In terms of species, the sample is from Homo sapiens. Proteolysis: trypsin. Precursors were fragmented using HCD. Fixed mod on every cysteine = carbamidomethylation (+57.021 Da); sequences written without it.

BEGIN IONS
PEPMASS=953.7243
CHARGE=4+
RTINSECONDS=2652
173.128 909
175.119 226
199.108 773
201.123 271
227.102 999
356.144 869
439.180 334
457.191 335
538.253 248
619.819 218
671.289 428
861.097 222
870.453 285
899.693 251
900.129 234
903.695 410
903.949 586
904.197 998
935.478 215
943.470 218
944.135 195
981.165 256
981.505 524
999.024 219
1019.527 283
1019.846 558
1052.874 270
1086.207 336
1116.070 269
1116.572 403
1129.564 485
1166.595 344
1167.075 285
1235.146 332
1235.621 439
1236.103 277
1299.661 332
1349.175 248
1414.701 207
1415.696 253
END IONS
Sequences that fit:
1. SLPEETVDLMVEHTSFKEMKKNPMTNYTTVRR (prob. 0.90)
Modifications: none | Precursor mass error: -1.6 ppm | Neutral mass: 3810.868 Da
Ion assignments:
  904.197 y30(4+) 13C2
  173.128 a2
  356.144 internal-PEE
  903.949 y30(4+) 13C
  981.505 y24(3+) 13C
  671.289 internal-PEETVD
  903.695 y30(4+)
  1116.572 y18(2+) 13C
  1166.595 y19(2+)
  1086.207 y27(3+)
  457.191 internal-PEET
  1299.661 y21(2+)
  870.453 y14(2+)
  201.123 b2
  1116.070 y18(2+)
  981.165 y24(3+)
  538.253 b5-18
  1349.175 y22(2+)
  175.119 y1
  999.024 y16(2+)
  943.470 y23(3+)
  619.819 y10(2+)
  1414.701 y23(2+)